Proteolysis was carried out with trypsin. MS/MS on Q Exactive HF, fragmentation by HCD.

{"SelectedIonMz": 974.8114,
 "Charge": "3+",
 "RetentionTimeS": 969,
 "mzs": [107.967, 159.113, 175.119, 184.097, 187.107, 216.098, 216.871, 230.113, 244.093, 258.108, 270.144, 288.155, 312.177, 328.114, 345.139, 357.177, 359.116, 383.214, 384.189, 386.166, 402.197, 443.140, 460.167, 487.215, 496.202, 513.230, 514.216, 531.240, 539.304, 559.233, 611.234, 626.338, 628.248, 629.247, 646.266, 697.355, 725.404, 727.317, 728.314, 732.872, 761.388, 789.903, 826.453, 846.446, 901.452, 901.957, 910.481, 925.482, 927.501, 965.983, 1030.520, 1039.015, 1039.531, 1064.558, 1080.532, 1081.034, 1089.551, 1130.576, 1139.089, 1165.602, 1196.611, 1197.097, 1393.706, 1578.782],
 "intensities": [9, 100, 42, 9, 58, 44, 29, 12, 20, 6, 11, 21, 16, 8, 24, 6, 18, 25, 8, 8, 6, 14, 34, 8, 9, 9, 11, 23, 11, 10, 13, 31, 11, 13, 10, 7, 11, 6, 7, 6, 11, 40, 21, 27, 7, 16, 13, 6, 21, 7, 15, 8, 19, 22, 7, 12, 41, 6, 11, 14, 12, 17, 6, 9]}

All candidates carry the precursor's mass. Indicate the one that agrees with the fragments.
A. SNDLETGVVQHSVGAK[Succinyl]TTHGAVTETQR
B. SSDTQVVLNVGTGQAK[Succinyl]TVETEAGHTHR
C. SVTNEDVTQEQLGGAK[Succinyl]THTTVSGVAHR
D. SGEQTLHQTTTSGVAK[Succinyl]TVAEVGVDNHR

Candidate C: SVTNEDVTQEQLGGAK[Succinyl]THTTVSGVAHR.

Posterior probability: 0.99
Ion assignments:
175.12 → y1
312.18 → y2
383.21 → y3
539.30 → y5
626.34 → y6
725.40 → y7
826.45 → y8
927.50 → y9
1064.56 → y10
1165.60 → y11
1393.71 → y12
697.36 → y12^2
732.87 → y13^2
761.39 → y14^2
1578.78 → y15
789.90 → y15^2
846.45 → y16^2
910.48 → y17^2
1039.02 → y19^2
1089.55 → y20^2
1139.09 → y21^2
187.11 → b2
288.16 → b3
402.20 → b4
531.24 → b5
646.27 → b6
901.96 → y17-NH3^2
965.98 → y18-H2O^2
1030.52 → y19-NH3^2
1080.53 → y20-H2O^2
1081.03 → y20-NH3^2
1130.58 → y21-NH3^2
270.14 → b3-H2O
384.19 → b4-H2O
513.23 → b5-H2O
514.22 → b5-NH3
628.25 → b6-H2O
629.25 → b6-NH3
727.32 → b7-H2O
728.31 → b7-NH3
159.11 → a2
216.10 → int. TN
230.11 → int. TQ
244.09 → int. NE
258.11 → int. QE
345.14 → int. TNE
357.18 → int. GAK[Succinyl]
359.12 → int. NED
386.17 → int. QEQ
460.17 → int. TNED
487.22 → int. TQEQ